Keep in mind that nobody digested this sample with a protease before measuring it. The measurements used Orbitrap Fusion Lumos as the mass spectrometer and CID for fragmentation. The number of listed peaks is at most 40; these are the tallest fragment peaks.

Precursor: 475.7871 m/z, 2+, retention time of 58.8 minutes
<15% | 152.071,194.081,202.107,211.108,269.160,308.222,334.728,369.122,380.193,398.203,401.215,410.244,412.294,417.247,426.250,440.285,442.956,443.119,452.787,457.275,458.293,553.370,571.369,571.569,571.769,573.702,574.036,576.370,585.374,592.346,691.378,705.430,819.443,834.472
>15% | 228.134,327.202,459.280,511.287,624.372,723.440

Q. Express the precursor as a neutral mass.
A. It comes to 949.560 Da, via (m/z − 1.00728) × 2.

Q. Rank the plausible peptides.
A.
1. VQVLIEHI | 0.99

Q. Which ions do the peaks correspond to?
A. 211.108 = b2-NH3, 228.134 = b2, 269.160 = y2, 327.202 = b3, 380.193 = y3-H2O, 398.203 = y3, 412.294 = a4, 417.247 = y7-H2O^2, 426.250 = y7^2, 440.285 = b4, 511.287 = y4, 553.370 = b5, 624.372 = y5, 705.430 = y6-H2O, 723.440 = y6, 834.472 = y7-NH3

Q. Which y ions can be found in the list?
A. y2, y3, y4, y5, y6 and y7.

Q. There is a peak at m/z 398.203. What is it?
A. The signal at m/z 398.203 is annotated y3: the last 3 residues (EHI), charge 1+.

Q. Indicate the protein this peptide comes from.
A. Clathrin heavy chain 1 (CLTC, Q00610), residues 1082 to 1089.